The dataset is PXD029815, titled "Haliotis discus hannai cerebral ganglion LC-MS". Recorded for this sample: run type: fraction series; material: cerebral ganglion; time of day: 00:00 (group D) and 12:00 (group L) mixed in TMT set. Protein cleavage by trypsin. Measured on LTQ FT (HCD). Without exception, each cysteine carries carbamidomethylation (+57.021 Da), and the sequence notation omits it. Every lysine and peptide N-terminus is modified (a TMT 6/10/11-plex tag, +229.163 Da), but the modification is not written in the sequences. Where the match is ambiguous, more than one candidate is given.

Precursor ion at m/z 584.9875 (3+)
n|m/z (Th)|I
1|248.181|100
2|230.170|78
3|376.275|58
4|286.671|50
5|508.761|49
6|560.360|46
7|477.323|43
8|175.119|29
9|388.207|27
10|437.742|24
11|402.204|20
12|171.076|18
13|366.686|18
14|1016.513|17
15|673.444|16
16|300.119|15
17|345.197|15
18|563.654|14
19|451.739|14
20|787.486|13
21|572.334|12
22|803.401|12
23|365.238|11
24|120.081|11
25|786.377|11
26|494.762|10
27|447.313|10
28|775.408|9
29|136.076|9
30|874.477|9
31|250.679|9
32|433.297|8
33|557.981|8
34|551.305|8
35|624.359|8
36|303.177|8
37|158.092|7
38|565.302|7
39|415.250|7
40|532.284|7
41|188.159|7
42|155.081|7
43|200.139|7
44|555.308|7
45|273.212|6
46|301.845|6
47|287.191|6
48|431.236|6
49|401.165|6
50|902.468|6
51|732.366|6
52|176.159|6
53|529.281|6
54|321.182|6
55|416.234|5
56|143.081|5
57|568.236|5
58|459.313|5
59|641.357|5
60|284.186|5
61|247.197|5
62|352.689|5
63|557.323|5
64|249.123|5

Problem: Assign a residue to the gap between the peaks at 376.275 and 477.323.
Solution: The match is threonine (T): gap 101.048, residue mass 101.048.

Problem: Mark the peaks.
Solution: y1 (376.275); y2 (477.323); y3 (624.359); b3 (572.334); b3++ (286.671); b4 (732.366); b4++ (366.686); b5 (803.401); b5++ (402.204); b6 (902.468); b6++ (451.739); b7 (1016.513); b7++ (508.761); b8++ (565.302); y2-H2O (459.313); y3-CH4SO (560.360); y4-CH4SO (673.444); y5-CH4SO (787.486); b3-NH3 (555.308); b5-NH3 (786.377); a5 (775.408); a6 (874.477); parent-CH4SO+++ (563.654); tag ion (230.170)

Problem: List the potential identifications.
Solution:
1. RADCAVNLM[Oxidation]TK - near certain, 99%

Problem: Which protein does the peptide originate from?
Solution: Hemocyanin type 2 (A0A7R6MNQ8), residues 2293 to 2303.

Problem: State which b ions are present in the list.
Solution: b3, b4, b5, b6, b7 and b8.

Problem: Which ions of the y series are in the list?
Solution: y1, y2 and y3.

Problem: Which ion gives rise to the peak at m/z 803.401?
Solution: The ion observed at m/z 803.401 is b5. It represents the first 5 residues (RADCA), charge 1+.